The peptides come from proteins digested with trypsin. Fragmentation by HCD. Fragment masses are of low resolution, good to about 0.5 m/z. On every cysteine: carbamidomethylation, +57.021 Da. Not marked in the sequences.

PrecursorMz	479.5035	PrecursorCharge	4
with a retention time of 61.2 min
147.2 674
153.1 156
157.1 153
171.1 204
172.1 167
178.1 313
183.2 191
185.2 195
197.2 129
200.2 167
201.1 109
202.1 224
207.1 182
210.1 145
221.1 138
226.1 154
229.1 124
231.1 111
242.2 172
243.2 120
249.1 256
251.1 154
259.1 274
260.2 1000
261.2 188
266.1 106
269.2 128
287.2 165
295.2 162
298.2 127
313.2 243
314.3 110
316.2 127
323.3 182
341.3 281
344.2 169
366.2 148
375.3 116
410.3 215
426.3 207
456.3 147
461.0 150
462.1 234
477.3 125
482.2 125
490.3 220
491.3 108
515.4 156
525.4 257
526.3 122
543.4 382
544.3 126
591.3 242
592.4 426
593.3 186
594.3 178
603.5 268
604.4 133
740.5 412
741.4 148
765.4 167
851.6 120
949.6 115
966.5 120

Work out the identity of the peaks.
y1 +K 147.2, y2 +L 260.2, y3 +D 375.3, y4 +D 490.3, y5 +L 603.5, y6 +H 740.5, b3 +KVL 341.3, b4 +D 456.3, b5 +S 543.4, b5-18 525.4, b3-18 or y8(3+) 323.3, b5 iso1 544.3, y5 iso1 604.4, y6 iso1 741.4

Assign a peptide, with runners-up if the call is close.
- KVLDSFSNGVQHLDDLK, 0.99

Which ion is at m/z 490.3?
mz=490.3; ion=y4; description=the last 4 residues (DDLK), charge 1+

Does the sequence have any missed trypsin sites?
1: after K1.

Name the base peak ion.
At m/z 260.2: y2, corresponding to the last 2 residues (LK), charge 1+.